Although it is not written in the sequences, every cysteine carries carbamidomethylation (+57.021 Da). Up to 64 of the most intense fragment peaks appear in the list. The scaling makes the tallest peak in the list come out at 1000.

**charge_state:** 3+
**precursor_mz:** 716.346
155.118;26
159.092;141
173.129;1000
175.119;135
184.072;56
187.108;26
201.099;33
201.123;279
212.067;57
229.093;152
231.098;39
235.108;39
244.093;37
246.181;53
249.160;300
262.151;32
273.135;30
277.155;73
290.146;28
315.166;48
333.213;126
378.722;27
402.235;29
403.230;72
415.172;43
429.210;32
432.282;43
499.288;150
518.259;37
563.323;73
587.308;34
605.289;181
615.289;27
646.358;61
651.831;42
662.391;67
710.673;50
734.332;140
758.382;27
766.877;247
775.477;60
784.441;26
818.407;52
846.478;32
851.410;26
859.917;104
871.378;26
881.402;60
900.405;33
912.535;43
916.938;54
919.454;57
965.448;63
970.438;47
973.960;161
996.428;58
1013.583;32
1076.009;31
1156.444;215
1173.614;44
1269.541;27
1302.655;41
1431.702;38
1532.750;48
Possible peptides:
- TVNNWTEECTHLVMVSVK (high)
Formula: C92H147N25O30S2 | Calculated mass: 2146.0187 Da | Bond coverage: 15 of 17 | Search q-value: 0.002 | Protein: Nibrin (NBN, O60934) | Peptide ends: one end was not made by the enzyme | Order not shown by the fragments: T1-V2, V17-K18
Annotated peaks: 159.092 is imm(W), 173.129 is a2, 187.108 is int(VS), 201.099 is int(NN-CO), 201.123 is b2, 229.093 is int(NN), 231.098 is int(TE), 246.181 is y2, 315.166 is b3, 333.213 is y3, 415.172 is int(NNW), 429.210 is b4, 432.282 is y4, 563.323 is y5, 587.308 is y10 2+, 615.289 is b5, 651.831 is y11 2+, 662.391 is y6, 710.673 is precursor-NH3 3+, 766.877 is y13 2+, 775.477 is y7, 851.410 is y14-NH3 2+, 859.917 is y14 2+, 912.535 is y8, 916.938 is y15 2+, 965.448 is y16-NH3 2+, 973.960 is y16 2+, 1013.583 is y9, 1173.614 is y10, 1302.655 is y11, 1431.702 is y12, 1532.750 is y13

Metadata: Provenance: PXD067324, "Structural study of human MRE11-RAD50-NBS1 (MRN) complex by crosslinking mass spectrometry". The analysed material came from Homo sapiens. Sample details: material: purified recombinant MRN complex with ATM and DNA; strain: Expi293F (expression host); treatment: BS3 crosslinking with 80 bp dsDNA, ATP and ATM; extract: in-gel trypsin digest. Proteins were cut into peptides with trypsin. The mass spectrometer used for acquisition was Orbitrap Exploris 480. Fragments with a clear isotope pattern were recalculated as singly charged ions.